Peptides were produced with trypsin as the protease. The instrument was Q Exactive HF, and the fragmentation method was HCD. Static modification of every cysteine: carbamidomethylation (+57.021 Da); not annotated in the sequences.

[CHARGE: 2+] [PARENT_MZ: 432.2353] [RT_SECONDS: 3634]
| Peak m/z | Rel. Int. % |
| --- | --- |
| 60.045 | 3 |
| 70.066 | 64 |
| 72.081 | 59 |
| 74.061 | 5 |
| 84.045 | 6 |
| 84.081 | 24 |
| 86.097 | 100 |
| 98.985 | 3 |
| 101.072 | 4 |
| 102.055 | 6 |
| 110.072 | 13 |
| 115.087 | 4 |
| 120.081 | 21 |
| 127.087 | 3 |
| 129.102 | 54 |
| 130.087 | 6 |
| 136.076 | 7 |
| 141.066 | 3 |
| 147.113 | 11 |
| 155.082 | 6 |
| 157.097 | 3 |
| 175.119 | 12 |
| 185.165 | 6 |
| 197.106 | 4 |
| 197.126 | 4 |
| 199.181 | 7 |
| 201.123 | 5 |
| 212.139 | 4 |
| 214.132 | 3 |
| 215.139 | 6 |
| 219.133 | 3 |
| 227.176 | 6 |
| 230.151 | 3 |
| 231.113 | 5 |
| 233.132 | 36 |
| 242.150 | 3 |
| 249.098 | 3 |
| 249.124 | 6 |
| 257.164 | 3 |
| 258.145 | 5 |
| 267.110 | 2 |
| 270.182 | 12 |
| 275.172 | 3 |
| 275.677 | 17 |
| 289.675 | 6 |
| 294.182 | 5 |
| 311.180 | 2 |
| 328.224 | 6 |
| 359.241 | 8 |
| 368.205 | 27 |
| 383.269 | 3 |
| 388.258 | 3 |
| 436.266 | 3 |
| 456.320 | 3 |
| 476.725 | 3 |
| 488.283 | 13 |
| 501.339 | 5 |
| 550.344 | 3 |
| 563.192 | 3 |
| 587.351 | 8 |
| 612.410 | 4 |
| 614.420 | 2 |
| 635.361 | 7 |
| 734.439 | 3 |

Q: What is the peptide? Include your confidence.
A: EFVEALR 0.90

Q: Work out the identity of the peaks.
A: immonium V = 72.081 | immonium E-H2O = 84.045 | immonium L/I = 86.097 | a1 = 102.055 | immonium F = 120.081 | y1 = 175.119 | a2 = 249.124 | y5 2+ = 294.182 | y3 = 359.241 | y4 = 488.283 | y5 = 587.351

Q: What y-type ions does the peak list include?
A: y1, y3, y4 and y5.

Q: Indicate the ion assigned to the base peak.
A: The ion observed at m/z 86.097 is immonium L/I. It represents the immonium ion of leucine or isoleucine.